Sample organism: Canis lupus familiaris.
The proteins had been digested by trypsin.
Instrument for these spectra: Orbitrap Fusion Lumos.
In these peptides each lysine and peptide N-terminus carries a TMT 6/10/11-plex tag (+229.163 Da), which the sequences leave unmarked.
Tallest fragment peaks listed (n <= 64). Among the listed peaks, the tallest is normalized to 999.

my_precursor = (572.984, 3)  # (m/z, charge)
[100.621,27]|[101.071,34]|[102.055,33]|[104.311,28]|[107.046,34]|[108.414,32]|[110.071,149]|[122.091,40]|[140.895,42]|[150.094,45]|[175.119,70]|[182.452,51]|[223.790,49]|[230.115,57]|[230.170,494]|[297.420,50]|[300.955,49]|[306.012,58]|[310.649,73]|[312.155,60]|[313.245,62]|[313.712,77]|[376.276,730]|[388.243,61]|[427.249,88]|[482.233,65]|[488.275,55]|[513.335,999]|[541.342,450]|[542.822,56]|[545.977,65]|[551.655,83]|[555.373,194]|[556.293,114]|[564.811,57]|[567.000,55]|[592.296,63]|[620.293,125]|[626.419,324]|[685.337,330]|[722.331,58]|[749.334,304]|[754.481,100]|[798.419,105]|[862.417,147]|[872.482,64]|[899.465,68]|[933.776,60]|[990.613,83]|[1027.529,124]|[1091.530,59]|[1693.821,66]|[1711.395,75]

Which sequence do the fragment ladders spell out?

Neutral precursor mass: 1715.930 Da, from m/z 572.984 at charge 3+.

The y series is read from the C-terminus and starts from water plus a proton (19.018):
y1 376.276: +357.258 = K(+229.16)
y2 513.335: +137.059 = H
y3 626.419: +113.084 = L/I
y4 754.481: +128.062 = Q
Gap from the last y ion to MH+: 962.46 = a gap, left open

b ladder, read from the N-terminal end, beginning with a proton (1.007):
b? 620.293: +619.286 = a gap, left open
b? 749.334: +129.041 = E
b? 862.417: +113.083 = L/I
b? 1091.530: +229.113 = a gap that could be Q + T
Going from the last b ion to the whole peptide (MH+ minus water): 607.40 = a gap, left open

The complement of y 754.481 lies 101.05 from b 862.417: T

Putting the steps together: <619.286>ELTQLHK. This is not a full sequence. L is written for L/I.

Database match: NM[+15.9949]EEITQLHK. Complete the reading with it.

The gap of 619.286 is [+229.1629]-NM[+15.9949]E, calculated 619.284.
Total: 1715.928 Da calculated, 1715.930 Da from the precursor.

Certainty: 99%
Annotation:
  513.335 y2
  376.276 y1
  230.170 intact tag
  685.337 b4-CH4SO
  626.419 y3
  749.334 b4
  110.071 imm. H
  862.417 b5
  620.293 b3
  1027.529 b7-CH4SO
  556.293 b3-CH4SO
  798.419 b5-CH4SO
  754.481 y4
  427.249 b2-CH4SO
  551.655 precursor-CH4SO+++
  313.712 y3++
  899.465 b6-CH4SO
  592.296 a3
  1091.530 b7
  230.115 internal TQ
  101.071 imm. Q
  102.055 imm. E